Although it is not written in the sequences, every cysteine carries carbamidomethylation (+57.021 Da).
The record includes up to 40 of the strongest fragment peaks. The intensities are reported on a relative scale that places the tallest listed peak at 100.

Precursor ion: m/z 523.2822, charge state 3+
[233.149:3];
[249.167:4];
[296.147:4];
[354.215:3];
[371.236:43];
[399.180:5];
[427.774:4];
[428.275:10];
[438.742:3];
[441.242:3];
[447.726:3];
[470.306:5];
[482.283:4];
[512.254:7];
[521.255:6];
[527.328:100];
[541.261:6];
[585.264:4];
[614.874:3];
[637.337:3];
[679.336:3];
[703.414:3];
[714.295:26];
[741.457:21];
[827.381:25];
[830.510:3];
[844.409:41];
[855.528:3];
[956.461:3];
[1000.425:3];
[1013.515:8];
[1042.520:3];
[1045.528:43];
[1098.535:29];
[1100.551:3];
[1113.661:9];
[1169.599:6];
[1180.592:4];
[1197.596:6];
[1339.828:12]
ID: FNHWELK(+86.04)GVPVR
Conf.: 90%
Alternatives: nothing close
Elemental formula: C74H110N20O18 | Monoisotopic mass: 1566.8307 Da | Share of listed intensity explained: 63% | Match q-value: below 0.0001 | Protein match: Bifunctional glutamate/proline--tRNA ligase (Eprs1, Q8CGC7) | Protein's organism: Mus musculus | Measured neutral mass: 1566.825 Da | Order not fixed by the main ion series: F1-H3, P10-R12
Peak identities:
354.215: y(3)-NH3
371.236: y(3)
399.180: b(3)
427.774: y(7)^2+
470.306: y(4)
512.254: b(7)-H2O^2+
521.255: b(7)^2+
527.328: y(5)
541.261: b(8)-NH3^2+
585.264: b(4)
714.295: b(5)
741.457: y(6)
827.381: b(6)
1098.535: b(8)
1169.599: a(9)
1180.592: b(9)-NH3
1197.596: b(9)

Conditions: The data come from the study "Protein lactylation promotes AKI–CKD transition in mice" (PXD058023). The sample comes from Mus musculus. Kidney tissue ground in liquid nitrogen and lysed in 8 M urea with deacetylase inhibitors (NAM, TSA). Proteins reduced with DTT, alkylated with iodoacetamide and digested with trypsin. Lactyl-lysine peptides enriched, analysed by LC-MS/MS on a timsTOF Pro. The sample: material: kidney. Proteins were proteolysed with trypsin. Acquired on timsTOF Pro. Note that fragments of known charge are reported as if singly charged.